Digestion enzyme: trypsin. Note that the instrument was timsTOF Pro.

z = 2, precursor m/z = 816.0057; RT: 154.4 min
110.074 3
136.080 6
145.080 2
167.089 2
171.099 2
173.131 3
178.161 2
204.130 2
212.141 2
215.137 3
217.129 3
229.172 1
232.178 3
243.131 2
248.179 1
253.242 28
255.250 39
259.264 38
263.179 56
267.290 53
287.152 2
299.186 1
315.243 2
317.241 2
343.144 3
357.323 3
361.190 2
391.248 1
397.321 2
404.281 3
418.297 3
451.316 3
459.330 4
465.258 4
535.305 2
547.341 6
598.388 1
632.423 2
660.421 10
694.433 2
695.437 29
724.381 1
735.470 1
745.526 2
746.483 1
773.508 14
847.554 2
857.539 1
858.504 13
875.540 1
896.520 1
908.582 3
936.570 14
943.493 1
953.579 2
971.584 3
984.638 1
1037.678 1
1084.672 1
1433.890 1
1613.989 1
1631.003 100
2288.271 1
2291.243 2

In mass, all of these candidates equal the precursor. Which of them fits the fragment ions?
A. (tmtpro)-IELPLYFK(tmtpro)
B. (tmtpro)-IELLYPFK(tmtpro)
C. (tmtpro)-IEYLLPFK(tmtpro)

Answer: B, (tmtpro)-IELLYPFK(tmtpro). Tally of matched b and y ions: 7 for A, 11 for B and 7 for C.

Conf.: very strong, 99%
Identified fragments: [(418.297, "b(1)"), (451.316, "y(1)"), (547.341, "b(2)"), (598.388, "y(2)"), (632.423, "a(3)"), (660.421, "b(3)"), (695.437, "y(3)"), (773.508, "b(4)"), (858.504, "y(4)"), (936.570, "b(5)"), (971.584, "y(5)"), (1084.672, "y(6)"), (1631.003, "p")]